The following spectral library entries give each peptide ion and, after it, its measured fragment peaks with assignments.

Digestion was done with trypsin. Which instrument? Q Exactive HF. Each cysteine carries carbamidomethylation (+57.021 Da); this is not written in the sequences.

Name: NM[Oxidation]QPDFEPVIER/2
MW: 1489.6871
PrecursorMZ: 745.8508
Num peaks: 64
110.072 2
120.081 10 imm(F)
129.102 10
130.086 2
136.075 13
147.112 8
165.068 3
169.133 6 internal-PV-CO
170.093 11
174.159 2
175.119 24 y1
181.060 33
182.068 6
187.108 2
197.128 9 internal-PV
198.087 15 b2-CH4SO
201.123 10
209.091 2
212.101 2
213.087 2 internal-PD
235.107 2
245.059 14 b2-NH3
250.080 3
262.085 60 b2
267.112 2
274.186 2
276.099 3 internal-M[Oxidation]Q
279.112 11
292.090 8
304.159 7 y2
309.121 10
319.148 2
324.123 2
326.145 17 b3-CH4SO
356.090 3
360.152 3 internal-PDF
373.115 2 b3-NH3
390.142 8 b3
393.154 3
417.240 6 y3
439.253 2 internal-EPVI
443.191 2
489.196 3 internal-PDFE
504.178 2
596.338 5 y5-NH3
598.284 2
606.304 14 y10-H2O²⁺
613.367 53 y5
637.328 3
665.231 2
685.297 2 b6-CH4SO
705.325 2
728.372 6
729.354 7
742.406 10 y6
833.441 2
889.480 29 y7
987.493 2
1004.496 12 y8
1061.564 3
1101.554 100 y9
1211.606 2 y10-H2O
1212.583 11 y10-NH3
1229.614 9 y10
Confidence: secure

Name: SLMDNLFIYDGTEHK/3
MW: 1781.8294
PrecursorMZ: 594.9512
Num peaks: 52
128.107 3
129.102 9 y1-H2O
130.086 4 y1-NH3
136.076 29 imm(Y)
143.118 2
147.113 11 y1
155.081 2
157.134 2
162.386 2
169.133 11
173.128 100 a2
175.119 4
182.081 4
185.164 8
187.144 8
197.127 3
199.108 2
199.180 3
200.139 3 internal-NL-CO
201.123 25 b2
210.346 2
215.139 4
228.134 5 internal-NL
230.076 11 internal-DN
233.165 4 internal-LF-CO
247.075 3 internal-MD
261.157 2 internal-LF
266.161 5 y2-H2O
284.171 11 y2
299.061 4
300.155 2
315.165 3
327.024 3
343.161 9 internal-DNL
355.068 4
357.068 12
361.117 16 internal-MDN
369.172 3
446.206 4
474.199 4 internal-LMDN
495.778 9
571.281 13 y5
686.311 10 y6
794.427 13
836.359 2
849.371 24 y7
893.500 4
962.454 12 y8
978.511 3
990.551 3
1109.526 11 y9
1626.016 2
Confidence: secure